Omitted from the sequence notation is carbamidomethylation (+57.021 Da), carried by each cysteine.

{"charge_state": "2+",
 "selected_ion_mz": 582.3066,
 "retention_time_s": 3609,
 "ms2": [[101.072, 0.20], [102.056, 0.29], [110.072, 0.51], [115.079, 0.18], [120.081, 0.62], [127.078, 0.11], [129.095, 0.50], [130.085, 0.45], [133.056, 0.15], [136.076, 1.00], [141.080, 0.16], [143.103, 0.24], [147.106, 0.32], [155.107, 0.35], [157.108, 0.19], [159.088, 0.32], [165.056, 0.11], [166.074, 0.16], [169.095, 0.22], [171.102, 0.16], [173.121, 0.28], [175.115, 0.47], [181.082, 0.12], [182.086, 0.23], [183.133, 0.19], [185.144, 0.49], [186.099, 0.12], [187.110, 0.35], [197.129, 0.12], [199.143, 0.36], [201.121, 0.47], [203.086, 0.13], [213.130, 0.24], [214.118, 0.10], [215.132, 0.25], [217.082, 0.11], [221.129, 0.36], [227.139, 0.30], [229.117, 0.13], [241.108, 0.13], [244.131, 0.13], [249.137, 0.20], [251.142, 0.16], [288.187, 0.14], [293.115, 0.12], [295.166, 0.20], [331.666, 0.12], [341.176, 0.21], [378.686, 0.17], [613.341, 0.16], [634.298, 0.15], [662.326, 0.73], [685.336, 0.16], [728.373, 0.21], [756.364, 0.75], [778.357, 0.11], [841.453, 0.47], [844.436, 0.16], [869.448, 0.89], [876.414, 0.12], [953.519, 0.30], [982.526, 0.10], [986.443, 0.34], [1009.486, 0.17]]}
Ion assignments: 295.166 y2, 756.364 b7, 378.686 b7^2, 869.448 b8, 982.526 b9, 728.373 a7, 841.453 a8, 102.056 Imm-E, 136.076 Imm-Y
First choice: TSRPENAIIY
Certainty: leaning
Neutral mass: 1162.599 Da

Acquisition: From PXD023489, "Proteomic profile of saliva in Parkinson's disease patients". The material is from Homo sapiens. Experimental condition: material: saliva. Peptides were produced with trypsin as the protease. What were the spectra measured on? Q Exactive.